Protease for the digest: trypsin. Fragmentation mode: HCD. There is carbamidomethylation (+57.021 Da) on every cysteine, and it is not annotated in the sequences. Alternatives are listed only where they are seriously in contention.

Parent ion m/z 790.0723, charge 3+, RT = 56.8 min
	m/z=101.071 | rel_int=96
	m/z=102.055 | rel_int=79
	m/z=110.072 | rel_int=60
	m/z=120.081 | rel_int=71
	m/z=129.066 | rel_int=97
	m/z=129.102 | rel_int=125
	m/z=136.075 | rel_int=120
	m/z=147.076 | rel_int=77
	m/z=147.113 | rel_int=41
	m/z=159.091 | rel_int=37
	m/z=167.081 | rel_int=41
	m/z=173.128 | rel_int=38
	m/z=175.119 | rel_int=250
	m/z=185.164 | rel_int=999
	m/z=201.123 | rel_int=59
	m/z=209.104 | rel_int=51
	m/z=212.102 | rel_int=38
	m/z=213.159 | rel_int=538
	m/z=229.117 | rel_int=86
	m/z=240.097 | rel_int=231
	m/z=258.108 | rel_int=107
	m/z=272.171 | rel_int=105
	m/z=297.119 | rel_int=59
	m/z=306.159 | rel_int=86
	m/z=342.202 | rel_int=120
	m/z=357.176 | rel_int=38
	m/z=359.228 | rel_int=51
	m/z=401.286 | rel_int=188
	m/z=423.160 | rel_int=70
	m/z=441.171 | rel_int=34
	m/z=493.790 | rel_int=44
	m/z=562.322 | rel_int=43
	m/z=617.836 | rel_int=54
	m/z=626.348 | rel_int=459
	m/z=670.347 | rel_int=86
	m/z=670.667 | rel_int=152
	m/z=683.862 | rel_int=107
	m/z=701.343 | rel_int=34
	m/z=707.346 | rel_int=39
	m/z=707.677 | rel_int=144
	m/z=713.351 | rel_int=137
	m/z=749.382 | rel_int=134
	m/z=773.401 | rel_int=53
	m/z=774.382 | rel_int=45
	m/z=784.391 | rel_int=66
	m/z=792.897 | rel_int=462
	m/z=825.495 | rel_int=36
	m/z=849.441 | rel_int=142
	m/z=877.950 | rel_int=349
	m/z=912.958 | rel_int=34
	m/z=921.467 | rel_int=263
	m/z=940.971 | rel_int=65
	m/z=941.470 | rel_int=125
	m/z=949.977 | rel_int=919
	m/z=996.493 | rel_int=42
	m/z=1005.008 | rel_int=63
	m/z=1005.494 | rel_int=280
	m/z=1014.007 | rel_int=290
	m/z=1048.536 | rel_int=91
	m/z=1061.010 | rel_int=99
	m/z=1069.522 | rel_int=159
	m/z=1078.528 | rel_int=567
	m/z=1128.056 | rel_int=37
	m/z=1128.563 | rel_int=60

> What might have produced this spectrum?
LVEQGSGLSMDQHSNIRDLLR, probability 99%

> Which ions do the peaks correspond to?
mz,ion
101.071,immonium Q
102.055,immonium E
110.072,immonium H
173.128,internal LS-CO
175.119,y1
185.164,a2
201.123,internal LS
213.159,b2
229.117,internal VE
240.097,internal EQ-H2O
258.108,internal EQ
342.202,b3
357.176,internal VEQ
401.286,y3
493.790,y8 2+
562.322,y9 2+
617.836,y10-NH3 2+
626.348,y10 2+
683.862,y11 2+
749.382,y12 2+
784.391,precursor-NH3 3+
792.897,y13 2+
849.441,y14 2+
877.950,y15 2+
912.958,y16-NH3 2+
921.467,y16 2+
940.971,y17-H2O 2+
941.470,y17-NH3 2+
949.977,y17 2+
1005.008,y18-H2O 2+
1005.494,y18-NH3 2+
1014.007,y18 2+
1069.522,y19-H2O 2+
1078.528,y19 2+
1128.056,y20 2+
1128.563,y20 2+ 13C